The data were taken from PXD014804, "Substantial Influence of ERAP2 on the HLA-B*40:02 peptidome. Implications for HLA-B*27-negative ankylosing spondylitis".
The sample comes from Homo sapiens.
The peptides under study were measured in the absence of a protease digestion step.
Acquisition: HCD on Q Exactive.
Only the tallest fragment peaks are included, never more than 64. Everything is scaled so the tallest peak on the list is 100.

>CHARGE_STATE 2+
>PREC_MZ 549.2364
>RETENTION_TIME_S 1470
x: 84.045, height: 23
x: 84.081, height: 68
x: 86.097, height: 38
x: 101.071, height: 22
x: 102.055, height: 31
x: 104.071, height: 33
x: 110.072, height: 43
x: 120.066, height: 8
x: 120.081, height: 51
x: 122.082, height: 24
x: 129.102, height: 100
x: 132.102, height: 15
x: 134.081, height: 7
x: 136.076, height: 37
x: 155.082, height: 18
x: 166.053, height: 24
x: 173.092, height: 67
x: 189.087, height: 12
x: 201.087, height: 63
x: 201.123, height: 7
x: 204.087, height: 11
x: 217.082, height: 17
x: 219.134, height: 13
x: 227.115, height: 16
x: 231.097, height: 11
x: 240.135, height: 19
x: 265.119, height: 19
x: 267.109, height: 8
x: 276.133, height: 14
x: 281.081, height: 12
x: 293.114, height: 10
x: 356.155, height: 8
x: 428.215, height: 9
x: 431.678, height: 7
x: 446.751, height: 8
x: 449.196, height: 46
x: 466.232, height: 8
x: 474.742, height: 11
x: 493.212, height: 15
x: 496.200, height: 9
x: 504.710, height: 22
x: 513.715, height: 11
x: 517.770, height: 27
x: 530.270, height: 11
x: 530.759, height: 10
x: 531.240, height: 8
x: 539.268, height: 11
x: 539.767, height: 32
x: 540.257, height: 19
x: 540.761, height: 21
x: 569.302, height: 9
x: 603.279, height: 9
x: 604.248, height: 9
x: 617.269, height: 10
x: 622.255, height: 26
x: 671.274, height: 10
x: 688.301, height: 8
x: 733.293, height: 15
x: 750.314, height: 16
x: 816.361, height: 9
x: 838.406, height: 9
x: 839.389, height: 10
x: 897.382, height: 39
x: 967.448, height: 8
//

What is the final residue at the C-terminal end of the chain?
A, alanine.

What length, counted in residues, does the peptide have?
It contains 9 residues.

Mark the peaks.
227.115,y2
356.155,y3
493.212,y4
622.255,y5
750.314,y6
897.382,y7
449.196,y7(2+)
513.715,y8(2+)
201.087,b2
504.710,b8(2+)
604.248,y5-H2O
733.293,y6-NH3
496.200,b8-NH3(2+)
173.092,a2
84.045,imm(E-H2O)
101.071,imm(Q)
102.055,imm(E)
110.072,imm(H)
120.081,imm(F)

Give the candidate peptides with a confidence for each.
AEFQEHEHA 99%

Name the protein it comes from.
RNA-binding protein 28 (RBM28, Q9NW13), residues 545 to 553.

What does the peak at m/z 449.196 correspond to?
m/z 449.196 is assigned as y7(2+), that is, the last 7 residues (FQEHEHA), charge 2+.

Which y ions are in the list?
y2, y3, y4, y5, y6, y7 and y8.

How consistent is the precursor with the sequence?
Calc. m/z 549.2360, error +0.8 ppm.